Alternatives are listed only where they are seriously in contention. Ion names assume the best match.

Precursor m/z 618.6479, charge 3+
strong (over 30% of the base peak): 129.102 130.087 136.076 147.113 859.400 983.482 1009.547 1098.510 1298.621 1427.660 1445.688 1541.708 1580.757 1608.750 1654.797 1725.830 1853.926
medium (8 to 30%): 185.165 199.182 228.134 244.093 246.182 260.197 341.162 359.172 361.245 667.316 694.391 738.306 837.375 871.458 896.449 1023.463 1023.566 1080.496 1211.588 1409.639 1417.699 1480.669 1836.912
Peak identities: 147.113 -> y1, 246.182 -> y2, 694.391 -> y5, 896.449 -> y7, 983.482 -> y8, 1098.510 -> y9, 1211.588 -> y10, 1298.621 -> y11, 1427.660 -> y12, 1541.708 -> y13, 1654.797 -> y14, 1725.830 -> y15, 871.458 -> b8, 1445.688 -> b13, 1608.750 -> b14, 129.102 -> y1-H2O, 130.087 -> y1-NH3, 1080.496 -> y9-H2O, 1417.699 -> a13, 1580.757 -> a14, 1853.926 -> precursor, 228.134 -> internal-LN, 244.093 -> internal-NE, 136.076 -> immonium Y
Leading candidate: KALNESLDSSDREYVK, probability 0.99
PTMs: none; Calculated mass: 1852.9167 Da; Bonds covered: 13 of 15; Order taken from the database: S10-D11, R12-E13

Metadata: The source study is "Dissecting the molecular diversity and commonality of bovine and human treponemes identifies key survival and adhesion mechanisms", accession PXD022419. Recorded for this sample: organism: Treponema phagedenis; material: cell pellet. Proteolytic enzyme: trypsin. Recorded on Q Exactive.